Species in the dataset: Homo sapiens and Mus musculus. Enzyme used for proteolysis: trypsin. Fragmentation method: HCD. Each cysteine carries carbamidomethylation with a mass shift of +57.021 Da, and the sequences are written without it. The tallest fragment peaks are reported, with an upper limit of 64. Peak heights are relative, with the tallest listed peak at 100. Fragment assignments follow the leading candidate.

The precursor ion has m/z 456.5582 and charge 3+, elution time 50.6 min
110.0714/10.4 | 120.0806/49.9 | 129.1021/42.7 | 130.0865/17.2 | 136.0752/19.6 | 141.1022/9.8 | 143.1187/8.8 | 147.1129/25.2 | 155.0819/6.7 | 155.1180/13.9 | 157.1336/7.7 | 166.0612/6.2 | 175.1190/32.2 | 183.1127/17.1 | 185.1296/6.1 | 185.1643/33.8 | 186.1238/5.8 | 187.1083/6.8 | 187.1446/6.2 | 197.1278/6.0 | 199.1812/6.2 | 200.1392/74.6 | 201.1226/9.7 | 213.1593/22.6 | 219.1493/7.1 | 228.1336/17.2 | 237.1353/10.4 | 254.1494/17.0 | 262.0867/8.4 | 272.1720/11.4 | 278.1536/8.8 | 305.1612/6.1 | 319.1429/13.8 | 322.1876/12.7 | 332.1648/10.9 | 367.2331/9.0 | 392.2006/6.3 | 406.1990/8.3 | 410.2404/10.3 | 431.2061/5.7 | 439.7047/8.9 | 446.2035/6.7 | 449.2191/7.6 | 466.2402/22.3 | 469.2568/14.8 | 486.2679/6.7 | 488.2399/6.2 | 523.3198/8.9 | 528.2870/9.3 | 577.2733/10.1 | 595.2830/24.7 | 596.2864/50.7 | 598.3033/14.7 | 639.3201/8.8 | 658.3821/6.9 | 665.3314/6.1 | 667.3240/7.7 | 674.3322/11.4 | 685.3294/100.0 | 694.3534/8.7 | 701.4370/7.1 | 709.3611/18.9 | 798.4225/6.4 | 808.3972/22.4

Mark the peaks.
175.1190	y1+
466.2402	y3+
595.2830	y4+
694.3534	y5+
185.1296	b2+
332.1648	b3+
446.2035	b4+
449.2191	y3-NH3+
577.2733	y4-H2O+
157.1336	a2+
136.0752	immonium Y

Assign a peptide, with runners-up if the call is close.
1) AIM[Oxidation]NLDVEQYR | 0.99

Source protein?
Glycerol-3-phosphate dehydrogenase, mitochondrial (Gpd2, Q64521, Mus musculus), residues 125 to 135.